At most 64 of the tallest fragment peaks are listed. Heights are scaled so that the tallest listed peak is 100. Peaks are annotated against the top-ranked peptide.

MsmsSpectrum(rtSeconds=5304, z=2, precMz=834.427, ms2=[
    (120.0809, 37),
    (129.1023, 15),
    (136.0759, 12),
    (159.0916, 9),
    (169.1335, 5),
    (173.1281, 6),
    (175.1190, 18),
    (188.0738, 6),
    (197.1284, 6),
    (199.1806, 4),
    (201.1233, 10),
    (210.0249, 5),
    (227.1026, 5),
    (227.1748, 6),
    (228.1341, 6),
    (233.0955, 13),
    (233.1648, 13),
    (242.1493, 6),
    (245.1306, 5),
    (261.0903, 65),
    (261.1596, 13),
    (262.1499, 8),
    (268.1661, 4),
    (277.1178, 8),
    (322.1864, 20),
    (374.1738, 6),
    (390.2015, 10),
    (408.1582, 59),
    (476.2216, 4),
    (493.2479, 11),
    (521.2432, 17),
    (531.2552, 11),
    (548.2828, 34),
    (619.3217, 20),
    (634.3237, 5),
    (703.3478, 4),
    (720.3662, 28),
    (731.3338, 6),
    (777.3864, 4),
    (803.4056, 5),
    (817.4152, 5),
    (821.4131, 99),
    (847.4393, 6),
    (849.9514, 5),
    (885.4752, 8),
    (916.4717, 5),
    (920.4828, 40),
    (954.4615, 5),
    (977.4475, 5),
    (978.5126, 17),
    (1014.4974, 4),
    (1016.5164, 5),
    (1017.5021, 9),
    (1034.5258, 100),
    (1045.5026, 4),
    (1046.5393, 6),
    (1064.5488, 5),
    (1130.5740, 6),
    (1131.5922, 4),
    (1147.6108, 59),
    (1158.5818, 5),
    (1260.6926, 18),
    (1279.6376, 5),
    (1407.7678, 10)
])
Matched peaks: 175.1190 y1 +R, 322.1864 y2 +F, 548.2828 y4 +PE, 619.3217 y5 +A, 720.3662 y6 +T, 821.4131 y7 +T, 920.4828 y8 +V, 1034.5258 y9 +N, 1147.6108 y10 +L, 1260.6926 y11 +L, 1407.7678 y12 +F, 261.0903 b2 +ME, 408.1582 b3 +F, 521.2432 b4 +L, 634.3237 b5 +L, 847.4393 b7 +NV, 531.2552 y4-NH3, 803.4056 y7-H2O, 1016.5164 y9-H2O, 1017.5021 y9-NH3, 1130.5740 y10-NH3, 233.0955 a2, 493.2479 a4, 173.1281 int VT-CO, 199.1806 int LL-CO, 201.1233 int VT, 227.1026 int PE, 227.1748 int LL, 228.1341 int LN, 233.1648 int FL-CO, 261.1596 int FL, 277.1178 int EF, 374.1738 int PEF, 390.2015 int EFL, 120.0809 immonium F
Shortlist:
1. MEFLLNVTTAPEFR (99%)
Modified residues: none | Monoisotopic mass: 1666.8389 Da | Share of listed intensity explained: 81% | Protein match: Cytochrome b-c1 complex subunit 2, mitochondrial (UQCRC2, P22695) | Observed mass: 1666.839 Da | Residues whose order the peaks leave open: M1-E2, P11-E12

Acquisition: The sample was sourced from Homo sapiens. Experimental condition: material: lung tissue; clinical group: lung adenocarcinoma tumor; method: nanoLC-MS/MS, Q Exactive Plus, data-dependent, label-free. Which fragmentation method? HCD.